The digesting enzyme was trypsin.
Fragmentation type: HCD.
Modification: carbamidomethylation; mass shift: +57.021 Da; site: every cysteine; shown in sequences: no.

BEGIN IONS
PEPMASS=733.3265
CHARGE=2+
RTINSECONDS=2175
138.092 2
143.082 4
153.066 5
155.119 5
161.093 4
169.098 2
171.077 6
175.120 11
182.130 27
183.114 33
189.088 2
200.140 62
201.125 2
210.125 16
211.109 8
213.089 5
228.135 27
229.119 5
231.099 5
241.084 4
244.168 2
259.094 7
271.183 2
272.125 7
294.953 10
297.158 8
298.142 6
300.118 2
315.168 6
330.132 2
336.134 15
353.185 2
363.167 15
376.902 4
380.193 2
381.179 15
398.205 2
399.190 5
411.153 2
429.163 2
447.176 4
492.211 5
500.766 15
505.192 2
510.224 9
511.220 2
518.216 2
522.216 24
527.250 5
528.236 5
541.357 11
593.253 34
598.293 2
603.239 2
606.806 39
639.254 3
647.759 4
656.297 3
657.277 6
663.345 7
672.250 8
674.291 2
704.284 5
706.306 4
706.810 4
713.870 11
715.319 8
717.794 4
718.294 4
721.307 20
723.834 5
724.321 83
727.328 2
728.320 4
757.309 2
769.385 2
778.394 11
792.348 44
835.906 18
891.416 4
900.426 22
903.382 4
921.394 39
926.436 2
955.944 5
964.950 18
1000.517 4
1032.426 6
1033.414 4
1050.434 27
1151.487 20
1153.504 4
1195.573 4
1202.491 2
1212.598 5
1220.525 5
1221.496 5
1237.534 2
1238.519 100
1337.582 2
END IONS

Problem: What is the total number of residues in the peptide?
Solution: It contains 12 residues.

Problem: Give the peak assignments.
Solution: 161.093 ST-CO internal, 171.077 ST-H2O internal, 175.120 y(1), 189.088 ST internal, 200.140 a(2), 210.125 b(2)-H2O, 211.109 b(2)-NH3, 213.089 TE-H2O internal, 228.135 b(2), 231.099 TE internal, 241.084 EE-H2O internal, 259.094 EE internal, 272.125 AQ(+0.98)A internal, 297.158 b(3)-H2O, 298.142 b(3)-NH3, 315.168 b(3), 330.132 EEA internal, 398.205 b(4)-H2O, 399.190 b(4)-NH3, 447.176 STEE internal, 527.250 b(5)-H2O, 528.236 b(5)-NH3, 656.297 b(6)-H2O, 657.277 b(6)-NH3, 704.284 y(5)-NH3, 721.307 y(5), 724.321 precursor-H2O 2+, 727.328 b(7)-H2O, 728.320 b(7)-NH3, 792.348 y(6), 903.382 y(7)-H2O, 921.394 y(7), 1032.426 y(8)-H2O, 1033.414 y(8)-NH3, 1050.434 y(8), 1151.487 y(9), 1221.496 y(10)-NH3, 1238.519 y(10), 1337.582 y(11)

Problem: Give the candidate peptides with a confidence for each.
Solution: QVSTEEAQ(+0.98)AWCR
Confidence: confident, 99%